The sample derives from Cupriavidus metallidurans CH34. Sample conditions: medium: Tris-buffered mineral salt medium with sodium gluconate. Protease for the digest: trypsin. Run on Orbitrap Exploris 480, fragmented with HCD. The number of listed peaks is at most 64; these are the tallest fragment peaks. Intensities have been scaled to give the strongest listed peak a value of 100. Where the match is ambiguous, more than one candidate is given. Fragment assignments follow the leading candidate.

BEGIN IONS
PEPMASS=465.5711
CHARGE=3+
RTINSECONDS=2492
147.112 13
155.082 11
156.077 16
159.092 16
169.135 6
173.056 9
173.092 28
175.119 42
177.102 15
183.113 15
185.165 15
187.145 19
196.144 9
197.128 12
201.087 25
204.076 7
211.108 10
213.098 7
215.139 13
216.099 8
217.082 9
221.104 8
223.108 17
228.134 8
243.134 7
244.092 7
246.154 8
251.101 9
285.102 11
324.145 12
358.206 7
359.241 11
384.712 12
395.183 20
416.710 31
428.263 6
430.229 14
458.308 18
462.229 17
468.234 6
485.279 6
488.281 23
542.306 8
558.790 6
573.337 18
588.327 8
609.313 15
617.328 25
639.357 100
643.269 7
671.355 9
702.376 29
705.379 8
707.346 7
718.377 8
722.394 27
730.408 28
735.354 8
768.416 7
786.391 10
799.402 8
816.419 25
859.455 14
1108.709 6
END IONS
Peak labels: 175.119 (y1), 428.263 (y4), 485.279 (y5), 542.306 (y6), 639.357 (y7), 786.391 (y8), 462.229 (y9++), 215.139 (b2), 609.313 (b5), 722.394 (y8-CH4SO), 859.455 (y9-CH4SO), 430.229 (y9-CH4SO++), 197.128 (b2-H2O), 187.145 (a2), 395.183 (internal AWH), 159.092 (imm W)
Putative peptide: ITAWHM(+15.99)PGGPGVR, firm
Modifications: oxidation on M6
Mass error: -0.7 ppm
Source protein: Biotin carboxylase (accC, Q1LIT9)
Taxon: Cupriavidus metallidurans
Observed mass: 1393.691 Da
Order not fixed by the main ion series: I1-T2, A3-W4, P10-V12